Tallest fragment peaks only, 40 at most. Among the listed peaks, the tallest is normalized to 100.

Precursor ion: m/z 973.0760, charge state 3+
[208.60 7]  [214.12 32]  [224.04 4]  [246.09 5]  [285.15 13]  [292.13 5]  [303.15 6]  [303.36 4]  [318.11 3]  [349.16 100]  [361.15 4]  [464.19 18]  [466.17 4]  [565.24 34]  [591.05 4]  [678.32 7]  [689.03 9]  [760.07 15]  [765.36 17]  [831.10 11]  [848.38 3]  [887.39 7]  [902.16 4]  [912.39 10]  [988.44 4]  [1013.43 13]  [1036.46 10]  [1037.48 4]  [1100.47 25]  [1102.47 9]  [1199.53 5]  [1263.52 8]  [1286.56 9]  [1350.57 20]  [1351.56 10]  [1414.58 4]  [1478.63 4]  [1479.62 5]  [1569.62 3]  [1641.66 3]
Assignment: NVAC(+71.04)KN(+0.98)GQTNC(+71.04)YQSYSTM(+15.99)SITDC(+71.04)R
Confidence: 0.75
Not ruled out: NVAC(+71.04)KNGQ(+0.98)TNC(+71.04)YQSYSTM(+15.99)SITDC(+71.04)R (0.10)
The doubt is over which residue is modified.
Protein: Ribonuclease pancreatic (RNASE1, P61823); Residues: 88-111; Organism: Bos taurus
Marked peaks, assuming the first:
349.16: y2 +C(+71.04)R
464.19: y3 +D
565.24: y4 +T
678.32: y5 +I
765.36: y6 +S
912.39: y7 +M(+15.99)
1013.43: y8 +T
1100.47: y9 +S
1263.52: y10 +Y
1350.57: y11 +S
1478.63: y12 +Q
1641.66: y13 +Y
214.12: b2 +NV
285.15: b3 +A
887.39: b8
988.44: b9 +T
1102.47: b10 +N
1199.53: y10-CH4SO
1286.56: y11-CH4SO
246.09: int AC(+71.04)
292.13: int YQ
303.15: int C(+71.04)K
466.17: int C(+71.04)YQ

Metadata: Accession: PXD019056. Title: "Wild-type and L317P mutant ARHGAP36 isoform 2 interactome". In terms of species, the sample is from Mus musculus. Sample details: strain: NIH-3T3; material: fibroblast cells; treatment: retroviral transduction of ARHGAP36-LAP; time: 24 hours after transduction; medium: DMEM with 10% calf serum; extract: LAP tandem affinity purification (anti-GFP and S-protein beads), on-bead digest. The protein sample was treated with trypsin for digestion.